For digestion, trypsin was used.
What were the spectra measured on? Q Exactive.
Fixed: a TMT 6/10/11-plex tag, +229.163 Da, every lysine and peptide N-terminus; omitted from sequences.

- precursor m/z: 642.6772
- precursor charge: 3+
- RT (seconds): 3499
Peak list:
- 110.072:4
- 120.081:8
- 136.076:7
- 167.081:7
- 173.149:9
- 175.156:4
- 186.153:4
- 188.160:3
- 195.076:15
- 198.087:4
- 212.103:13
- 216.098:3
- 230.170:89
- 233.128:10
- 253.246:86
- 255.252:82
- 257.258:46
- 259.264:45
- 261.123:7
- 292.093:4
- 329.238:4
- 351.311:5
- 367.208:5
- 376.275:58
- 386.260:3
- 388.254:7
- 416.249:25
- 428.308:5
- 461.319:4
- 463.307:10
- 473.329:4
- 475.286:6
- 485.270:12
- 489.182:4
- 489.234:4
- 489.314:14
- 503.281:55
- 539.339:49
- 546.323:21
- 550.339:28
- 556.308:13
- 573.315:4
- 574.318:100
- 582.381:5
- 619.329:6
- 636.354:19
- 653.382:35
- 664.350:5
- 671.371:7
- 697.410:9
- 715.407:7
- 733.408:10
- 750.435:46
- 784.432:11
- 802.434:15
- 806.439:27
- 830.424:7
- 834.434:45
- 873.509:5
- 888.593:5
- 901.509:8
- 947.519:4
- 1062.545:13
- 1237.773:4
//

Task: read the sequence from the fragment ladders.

At charge 3+, a precursor m/z of 642.6772 gives a neutral mass of 1925.010 Da.

Reading the y ions from the C-terminus, with water plus a proton (19.018) as the start:
y1 376.275: +357.257 = K(+229.16)
y2 539.339: +163.064 = Y
y3 653.382: +114.043 = N
y4 750.435: +97.053 = P
What remains between the final y ion and the whole peptide (MH+)? 1175.58 = a gap that this step does not resolve

From the N-terminus, the b series, with one proton (1.007) as its origin:
b1 416.249: +415.242 = W with the terminal +229.16
b2 503.281: +87.032 = S
b3 574.318: +71.037 = A
b4 671.371: +97.053 = P
b5 834.434: +163.063 = Y
b6 947.519: +113.085 = L/I
b7 1062.545: +115.026 = D

Given the precursor mass, the b ion at 1062.545 and the y ion at 750.435 break bonds that are 114.04 apart: N

Assigned peptide WSAPYIDNPNYK, theoretical mass 1925.009 Da. The mass differences alone cannot distinguish L from I.

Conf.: very high, 99%
Assignments: 136.076 (immonium Y), 212.103 (int. NP), 230.170 (tag ion), 233.128 (int. PY-CO), 261.123 (int. PY), 367.208 (y(4)-NH3^2), 376.275 (y(1)), 388.254 (a(1)), 416.249 (b(1)), 475.286 (a(2)), 485.270 (b(2)-H2O), 489.234 (int. PYID), 503.281 (b(2)), 539.339 (y(2)), 546.323 (a(3)), 556.308 (b(3)-H2O), 574.318 (b(3)), 619.329 (y(8)-H2O^2), 636.354 (y(3)-NH3), 653.382 (y(3)), 671.371 (b(4)), 733.408 (y(4)-NH3), 750.435 (y(4)), 806.439 (a(5)), 834.434 (b(5)), 947.519 (b(6)), 1062.545 (b(7))